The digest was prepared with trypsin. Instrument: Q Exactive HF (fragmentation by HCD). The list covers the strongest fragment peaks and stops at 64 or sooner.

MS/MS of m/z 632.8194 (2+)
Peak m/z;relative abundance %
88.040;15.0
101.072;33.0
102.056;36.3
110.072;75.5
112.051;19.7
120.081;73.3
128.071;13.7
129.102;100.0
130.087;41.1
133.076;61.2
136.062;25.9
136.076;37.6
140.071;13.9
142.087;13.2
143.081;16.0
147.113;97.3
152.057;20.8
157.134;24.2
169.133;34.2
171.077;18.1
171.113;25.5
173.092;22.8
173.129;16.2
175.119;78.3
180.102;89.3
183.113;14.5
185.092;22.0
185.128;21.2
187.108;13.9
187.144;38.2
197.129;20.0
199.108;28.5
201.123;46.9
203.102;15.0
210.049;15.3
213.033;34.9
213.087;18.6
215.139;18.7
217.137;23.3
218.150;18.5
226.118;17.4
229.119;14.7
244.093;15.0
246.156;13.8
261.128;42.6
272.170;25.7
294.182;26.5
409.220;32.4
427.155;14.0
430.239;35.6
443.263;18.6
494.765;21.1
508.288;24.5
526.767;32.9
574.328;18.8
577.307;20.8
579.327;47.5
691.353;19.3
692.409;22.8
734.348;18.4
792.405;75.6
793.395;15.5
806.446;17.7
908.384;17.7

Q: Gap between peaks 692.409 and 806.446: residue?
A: The step is 114.037; asparagine (N) has residue mass 114.043 and matches it.

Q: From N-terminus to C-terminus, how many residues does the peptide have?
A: Residues: 11.

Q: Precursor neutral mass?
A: By the relation M = (m/z − 1.00728) × 2, M is 1263.624 Da.

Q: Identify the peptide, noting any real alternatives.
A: {"ETNNNLAVYAR": "secure"}

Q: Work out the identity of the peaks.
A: 175.119 y1, 579.327 y5, 136.076 immonium Y, 102.056 a1, 409.220 y3, 508.288 y4, 692.409 y6, 213.087 b2-H2O, 806.446 y7, 203.102 a2, 246.156 y2